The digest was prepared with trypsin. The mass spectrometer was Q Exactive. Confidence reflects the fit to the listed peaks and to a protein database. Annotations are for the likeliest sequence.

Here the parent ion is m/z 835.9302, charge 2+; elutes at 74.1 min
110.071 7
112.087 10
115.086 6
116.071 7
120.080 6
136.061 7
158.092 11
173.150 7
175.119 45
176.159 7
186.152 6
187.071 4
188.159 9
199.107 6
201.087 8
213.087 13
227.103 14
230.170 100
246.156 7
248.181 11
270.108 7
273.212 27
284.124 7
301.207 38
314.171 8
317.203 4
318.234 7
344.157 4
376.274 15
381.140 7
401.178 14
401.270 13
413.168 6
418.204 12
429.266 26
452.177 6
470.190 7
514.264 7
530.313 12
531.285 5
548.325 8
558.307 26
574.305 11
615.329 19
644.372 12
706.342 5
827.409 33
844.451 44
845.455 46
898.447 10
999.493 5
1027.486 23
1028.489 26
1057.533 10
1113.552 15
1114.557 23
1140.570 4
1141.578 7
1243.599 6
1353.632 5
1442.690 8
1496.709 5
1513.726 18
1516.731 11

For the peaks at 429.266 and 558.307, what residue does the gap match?
The spacing of 129.041 matches glutamate (E), whose residue mass is 129.043.

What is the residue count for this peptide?
14 amino acid residues.

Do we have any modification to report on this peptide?
Yes. Present: a TMT 6/10/11-plex tag on the N-terminus.

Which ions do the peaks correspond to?
175.119 is y1 +R, 418.204 is y4 +GGE, 531.285 is y5 +I, 644.372 is y6 +I, 844.451 is y8 +AE, 1113.552 is y11 +GPD, 301.207 is b1 +(tmt)-A, 429.266 is b2 +Q, 558.307 is b3 +E, 615.329 is b4 +G, 827.409 is b6 +PD, 898.447 is b7 +A, 1027.486 is b8 +E, 1140.570 is b9 +I, 158.092 is y1-NH3, 344.157 is y3-NH3, 401.178 is y4-NH3, 514.264 is y5-NH3, 1353.632 is y13-NH3, 273.212 is a1, 401.270 is a2, 530.313 is a3, 999.493 is a8, 187.071 is internal-EG, 201.087 is internal-AE, 213.087 is internal-PD, 270.108 is internal-GPD, 284.124 is internal-EGP, 314.171 is internal-AEI, 413.168 is internal-PDAE, 112.087 is immonium R-NH3, 230.170 is intact tag, 845.455 is y8+i, 1028.489 is b8+i

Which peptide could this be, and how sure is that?
(tmt)-AQEGPDAEIIGGER [almost certain, 99%]

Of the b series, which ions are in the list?
b1, b2, b3, b4, b6, b7, b8 and b9.

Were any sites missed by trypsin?
No.

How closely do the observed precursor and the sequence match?
The computed m/z is 835.9310; the error is therefore -0.9 ppm.